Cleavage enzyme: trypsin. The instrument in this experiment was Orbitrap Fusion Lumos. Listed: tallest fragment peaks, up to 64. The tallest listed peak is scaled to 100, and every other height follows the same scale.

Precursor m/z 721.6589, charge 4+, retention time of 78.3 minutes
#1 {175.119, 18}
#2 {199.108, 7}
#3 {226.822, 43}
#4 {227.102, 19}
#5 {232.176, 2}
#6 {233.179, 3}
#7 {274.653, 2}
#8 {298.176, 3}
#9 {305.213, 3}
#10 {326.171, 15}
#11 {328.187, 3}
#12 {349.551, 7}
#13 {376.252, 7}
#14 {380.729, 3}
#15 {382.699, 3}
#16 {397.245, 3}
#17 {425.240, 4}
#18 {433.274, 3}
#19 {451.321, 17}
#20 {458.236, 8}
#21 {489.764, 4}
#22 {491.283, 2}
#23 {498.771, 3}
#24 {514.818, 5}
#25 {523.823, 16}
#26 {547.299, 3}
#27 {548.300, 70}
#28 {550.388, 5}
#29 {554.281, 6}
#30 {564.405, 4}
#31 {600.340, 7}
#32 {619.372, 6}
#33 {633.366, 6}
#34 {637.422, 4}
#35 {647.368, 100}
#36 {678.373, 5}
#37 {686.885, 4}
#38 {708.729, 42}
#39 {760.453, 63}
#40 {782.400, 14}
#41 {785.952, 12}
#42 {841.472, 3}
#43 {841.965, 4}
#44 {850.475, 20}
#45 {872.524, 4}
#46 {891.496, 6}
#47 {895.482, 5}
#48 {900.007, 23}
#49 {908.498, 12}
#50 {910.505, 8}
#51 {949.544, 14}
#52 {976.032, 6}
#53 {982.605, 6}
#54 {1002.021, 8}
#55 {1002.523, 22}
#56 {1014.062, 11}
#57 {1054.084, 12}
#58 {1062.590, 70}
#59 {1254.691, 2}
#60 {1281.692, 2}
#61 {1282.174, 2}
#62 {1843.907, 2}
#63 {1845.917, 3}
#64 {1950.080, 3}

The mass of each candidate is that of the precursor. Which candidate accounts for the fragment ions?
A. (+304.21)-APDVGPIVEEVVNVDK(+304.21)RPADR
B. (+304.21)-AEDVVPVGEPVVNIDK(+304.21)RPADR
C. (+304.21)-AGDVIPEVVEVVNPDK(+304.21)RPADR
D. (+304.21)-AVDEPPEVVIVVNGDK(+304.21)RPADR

Candidate C: (+304.21)-AGDVIPEVVEVVNPDK(+304.21)RPADR.

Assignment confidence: very strong
Peaks accounted for:
y1 +R 175.119
y4 +PAD 458.236
y6(2+) +K(+304.21)R 523.823
y6(3+) 349.551
y9(2+) +NPD 686.885
y10(3+) +V 491.283
y11(2+) +V 785.952
y12(2+) +E 850.475
y13(2+) +V 900.007
y13(3+) 600.340
y14(2+) +V 949.544
y14(3+) 633.366
y15(2+) +E 1014.062
y16(2+) +P 1062.590
y16(3+) 708.729
y20(2+) 1254.691
b1 +(+304.21)-A 376.252
b2 +G 433.274
b3 +D 548.300
b4 +V 647.368
b5 +I 760.453
y6-H2O(2+) 514.818
y9-NH3(2+) 678.373
y12-H2O(2+) 841.472
y12-NH3(2+) 841.965
y13-NH3(2+) 891.496
y16-NH3(2+) 1054.084
a4 619.372
int(PE-CO) 199.108
int(PE) 227.102
int(PEV) 326.171
int(DVI) 328.187
int(DVIP) 425.240
int(PEVVE) 554.281
tag ion 305.213